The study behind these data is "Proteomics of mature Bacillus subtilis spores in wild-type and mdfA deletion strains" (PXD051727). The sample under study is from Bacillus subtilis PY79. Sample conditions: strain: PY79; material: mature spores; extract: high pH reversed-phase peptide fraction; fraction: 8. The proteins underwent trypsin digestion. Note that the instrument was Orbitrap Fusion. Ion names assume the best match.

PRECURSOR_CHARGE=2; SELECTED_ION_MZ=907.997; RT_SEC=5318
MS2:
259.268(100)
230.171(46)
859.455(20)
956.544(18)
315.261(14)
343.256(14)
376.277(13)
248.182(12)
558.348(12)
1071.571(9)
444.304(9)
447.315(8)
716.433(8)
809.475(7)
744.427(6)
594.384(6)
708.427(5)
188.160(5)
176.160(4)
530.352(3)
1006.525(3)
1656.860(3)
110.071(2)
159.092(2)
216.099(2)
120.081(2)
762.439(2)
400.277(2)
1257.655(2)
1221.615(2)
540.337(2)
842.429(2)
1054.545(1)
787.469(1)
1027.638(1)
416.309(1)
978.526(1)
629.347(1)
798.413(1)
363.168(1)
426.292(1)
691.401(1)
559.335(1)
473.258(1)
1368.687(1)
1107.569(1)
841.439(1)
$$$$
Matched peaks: 376.277: y1; 447.315: y2; 594.384: y3; 708.427: y4; 809.475: y5; 956.544: y6; 1071.571: y7; 1257.655: y8; 343.256: b1; 444.304: b2; 558.348: b3; 744.427: b4; 859.455: b5; 1006.525: b6; 1107.569: b7; 1221.615: b8; 1368.687: b9; 691.401: y4-NH3; 1054.545: y7-NH3; 426.292: b2-H2O; 540.337: b3-H2O; 841.439: b5-H2O; 842.429: b5-NH3; 315.261: a1; 416.309: a2; 530.352: a3; 716.433: a4; 978.526: a6; 216.099: int TN; 363.168: int FTN; 120.081: imm. F; 159.092: imm. W; 230.171: whole tag
Candidate peptides:
1. (tmt)-ITNWN(deam)FTNFAK(tmt), 99%
PTMs: a TMT 6/10/11-plex tag on the N-terminus, deamidation on N5 and a TMT 6/10/11-plex tag on K11 | Formula: C80[13C]8H129N17[15N]2O22 | Calculated mass: 1813.9769 Da | Matched intensity: 62% | Bond coverage: 10 of 10 | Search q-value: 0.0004 | Organism: Bacillus subtilis | Measured neutral mass: 1813.979 Da | Residues whose order the peaks leave open: none